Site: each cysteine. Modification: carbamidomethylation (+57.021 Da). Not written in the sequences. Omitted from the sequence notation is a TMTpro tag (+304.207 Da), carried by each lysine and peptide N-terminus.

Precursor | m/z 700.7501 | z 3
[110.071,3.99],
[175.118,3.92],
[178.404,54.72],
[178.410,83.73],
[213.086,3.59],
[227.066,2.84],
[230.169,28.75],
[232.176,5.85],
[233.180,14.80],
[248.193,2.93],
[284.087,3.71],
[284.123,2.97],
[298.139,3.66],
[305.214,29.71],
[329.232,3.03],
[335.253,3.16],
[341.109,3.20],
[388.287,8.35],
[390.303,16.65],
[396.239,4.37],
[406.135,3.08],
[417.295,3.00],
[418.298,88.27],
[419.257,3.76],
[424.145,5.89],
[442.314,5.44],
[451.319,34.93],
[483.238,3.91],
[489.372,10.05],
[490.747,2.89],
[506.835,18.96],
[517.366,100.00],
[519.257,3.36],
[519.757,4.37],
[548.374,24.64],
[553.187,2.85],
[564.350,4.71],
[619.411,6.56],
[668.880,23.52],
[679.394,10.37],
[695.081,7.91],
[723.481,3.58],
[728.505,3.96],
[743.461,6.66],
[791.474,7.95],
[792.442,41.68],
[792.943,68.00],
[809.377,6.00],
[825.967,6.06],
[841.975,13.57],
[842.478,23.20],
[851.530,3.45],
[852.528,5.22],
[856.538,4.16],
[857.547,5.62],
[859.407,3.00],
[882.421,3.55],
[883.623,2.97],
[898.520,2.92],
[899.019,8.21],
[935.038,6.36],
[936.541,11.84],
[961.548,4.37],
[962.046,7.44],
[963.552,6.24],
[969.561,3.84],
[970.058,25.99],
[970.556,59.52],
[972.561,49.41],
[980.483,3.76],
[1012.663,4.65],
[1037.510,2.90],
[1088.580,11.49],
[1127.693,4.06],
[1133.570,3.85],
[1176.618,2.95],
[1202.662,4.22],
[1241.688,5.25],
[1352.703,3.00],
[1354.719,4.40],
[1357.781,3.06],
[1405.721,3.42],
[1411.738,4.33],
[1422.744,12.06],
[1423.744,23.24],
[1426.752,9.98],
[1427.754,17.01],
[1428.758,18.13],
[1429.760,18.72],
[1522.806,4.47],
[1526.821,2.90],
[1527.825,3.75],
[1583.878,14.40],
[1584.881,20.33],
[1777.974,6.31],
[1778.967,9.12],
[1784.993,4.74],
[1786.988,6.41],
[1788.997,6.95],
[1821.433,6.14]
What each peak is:
451.319  y1 +K
883.623  y2 +K
442.314  y2++
1012.663  y3 +E
506.835  y3++
1127.693  y4 +D
564.350  y4++
841.975  y9++
418.298  b1 +L
390.303  a1
110.071  Imm-H
305.214  tag ion
842.478  y9++ M+1
ID: LEAAHFDEKK (0.90)
Modified residues: only the fixed ones; Monoisotopic mass: 2099.2197 Da; Precursor mass error: +4.2 ppm; Intensity explained: 19%; Protein match: Probable ATP-dependent RNA helicase DDX49 (DDX49, Q9Y6V7); Protein's organism: Homo sapiens; Neutral mass: 2099.228 Da

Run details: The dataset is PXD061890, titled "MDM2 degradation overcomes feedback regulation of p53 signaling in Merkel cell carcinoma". Sample organism: Homo sapiens. Proteolysis was carried out with trypsin. The fragmentation method was HCD, and the measurements were made on Orbitrap Fusion Lumos.